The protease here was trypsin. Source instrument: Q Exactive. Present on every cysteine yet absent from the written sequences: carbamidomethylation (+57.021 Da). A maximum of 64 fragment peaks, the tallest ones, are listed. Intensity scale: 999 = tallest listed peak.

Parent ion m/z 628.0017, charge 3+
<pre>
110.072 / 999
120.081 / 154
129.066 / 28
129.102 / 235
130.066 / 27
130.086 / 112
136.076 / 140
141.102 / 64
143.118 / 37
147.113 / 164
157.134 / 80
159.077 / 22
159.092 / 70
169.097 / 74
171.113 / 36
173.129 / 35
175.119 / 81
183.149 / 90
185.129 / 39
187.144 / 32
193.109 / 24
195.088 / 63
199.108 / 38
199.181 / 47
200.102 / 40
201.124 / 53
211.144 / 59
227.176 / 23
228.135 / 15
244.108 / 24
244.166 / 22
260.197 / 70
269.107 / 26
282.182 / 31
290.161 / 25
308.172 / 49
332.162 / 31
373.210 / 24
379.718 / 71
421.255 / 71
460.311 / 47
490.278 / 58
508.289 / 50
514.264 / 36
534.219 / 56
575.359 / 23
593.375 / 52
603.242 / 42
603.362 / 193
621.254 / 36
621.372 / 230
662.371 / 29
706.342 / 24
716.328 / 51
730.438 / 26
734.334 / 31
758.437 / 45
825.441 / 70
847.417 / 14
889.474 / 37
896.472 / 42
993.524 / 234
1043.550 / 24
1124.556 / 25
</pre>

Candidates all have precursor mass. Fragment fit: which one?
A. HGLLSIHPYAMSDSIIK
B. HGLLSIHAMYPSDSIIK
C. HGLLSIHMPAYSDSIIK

The peptide is HGLLSIHMPAYSDSIIK (C). Matched ions (b and y): 14 for A, 13 for B and 17 for C.

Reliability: 99%
Ions assigned: 110.072 [H immonium]; 129.102 [y1-H2O]; 130.086 [y1-NH3]; 136.076 [Y immonium]; 141.102 [int(PA-CO)]; 143.118 [int(GL-CO)]; 147.113 [y1]; 169.097 [int(PA)]; 171.113 [int(GL)]; 173.129 [int(LS-CO)]; 187.144 [y3 2+]; 195.088 [b2]; 199.181 [int(LL-CO)]; 201.124 [int(LS)]; 227.176 [int(LL)]; 260.197 [y2]; 269.107 [int(HM)]; 290.161 [b3-H2O]; 308.172 [b3]; 332.162 [int(PAY)]; 379.718 [b7 2+]; 421.255 [b4]; 460.311 [y4]; 490.278 [b5-H2O]; 508.289 [b5]; 534.219 [int(PAYSD)]; 593.375 [a6]; 603.362 [b6-H2O]; 621.254 [int(PAYSDS)]; 621.372 [b6]; 662.371 [y6]; 730.438 [a7]; 758.437 [b7]; 825.441 [y7]; 889.474 [b8]; 896.472 [y8]; 993.524 [y9]; 1124.556 [y10]